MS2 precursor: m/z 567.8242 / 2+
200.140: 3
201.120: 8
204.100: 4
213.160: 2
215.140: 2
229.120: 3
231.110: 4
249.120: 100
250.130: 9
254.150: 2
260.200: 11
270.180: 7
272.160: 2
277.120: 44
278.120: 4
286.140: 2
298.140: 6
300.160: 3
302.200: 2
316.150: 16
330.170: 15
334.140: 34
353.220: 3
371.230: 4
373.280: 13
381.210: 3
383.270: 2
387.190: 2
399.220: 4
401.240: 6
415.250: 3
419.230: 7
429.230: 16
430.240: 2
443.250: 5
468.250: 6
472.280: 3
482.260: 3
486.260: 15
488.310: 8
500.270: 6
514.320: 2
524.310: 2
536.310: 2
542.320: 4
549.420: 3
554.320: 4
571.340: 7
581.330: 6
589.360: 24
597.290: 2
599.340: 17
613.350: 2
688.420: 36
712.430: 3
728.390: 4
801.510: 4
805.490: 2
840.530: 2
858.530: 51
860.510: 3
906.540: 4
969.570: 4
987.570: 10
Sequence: FEGIVTDLIK
Match confidence: 99%
Formula: C53H87N11O16
Calculated mass: 1133.6332 Da
Explained intensity: 66%
Bonds covered: 8 of 9
Measured neutral mass: 1133.634 Da
Matched peaks: internal-IV = 213.160; internal-DL = 229.120; a2 = 249.120; y2 = 260.200; internal-GIV = 270.180; b2 = 277.120; internal-VTD-H2O = 298.140; internal-VTD = 316.150; b3 = 334.140; internal-GIVT = 371.230; y3 = 373.280; internal-TDLI = 443.250; y4 = 488.310; y5-H2O = 571.340; y5 = 589.360; y6 = 688.420; y7 = 801.510; y8-H2O = 840.530; y8 = 858.530; y9-H2O = 969.570; y9 = 987.570

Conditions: Taxonomy: Rattus norvegicus. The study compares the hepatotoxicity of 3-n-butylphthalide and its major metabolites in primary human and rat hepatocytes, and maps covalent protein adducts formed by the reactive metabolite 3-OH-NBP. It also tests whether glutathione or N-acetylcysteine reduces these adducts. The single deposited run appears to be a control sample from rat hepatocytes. Digestion was done with trypsin. The spectra were recorded on Q Exactive HF-X.